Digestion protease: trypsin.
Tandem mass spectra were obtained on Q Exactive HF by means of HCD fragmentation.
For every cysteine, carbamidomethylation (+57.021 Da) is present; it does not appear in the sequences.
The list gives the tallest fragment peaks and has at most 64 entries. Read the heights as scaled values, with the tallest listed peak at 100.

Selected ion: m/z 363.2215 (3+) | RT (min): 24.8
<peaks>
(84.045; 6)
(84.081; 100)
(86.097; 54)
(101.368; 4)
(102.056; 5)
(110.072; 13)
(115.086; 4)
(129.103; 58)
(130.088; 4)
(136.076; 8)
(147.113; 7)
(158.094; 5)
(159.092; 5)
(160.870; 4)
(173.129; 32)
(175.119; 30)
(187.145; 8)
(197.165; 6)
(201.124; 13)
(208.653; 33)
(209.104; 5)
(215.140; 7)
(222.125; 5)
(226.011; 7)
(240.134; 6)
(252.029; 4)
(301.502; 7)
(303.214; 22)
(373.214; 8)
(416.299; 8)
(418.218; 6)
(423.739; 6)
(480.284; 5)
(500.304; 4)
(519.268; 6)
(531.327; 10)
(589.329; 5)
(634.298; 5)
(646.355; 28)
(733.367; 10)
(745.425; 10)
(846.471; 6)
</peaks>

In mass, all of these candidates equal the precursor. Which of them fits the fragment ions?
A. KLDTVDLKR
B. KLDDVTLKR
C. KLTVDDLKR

C, that is, KLTVDDLKR.

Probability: 99%
Peak labels:
imm K-NH3	84.081
imm L/I	86.097
y1-NH3	158.094
y1	175.119
y3++	208.653
y2	303.214
y6++	373.214
y3	416.299
y7++	423.739
y8++	480.284
y4	531.327
y5	646.355
y6	745.425
y7	846.471
Likely co-fragmented peptide: VEKVDTWGR/3 at m/z 363.86, with y3 418.218, y4 519.268, y5 634.298, y6 733.367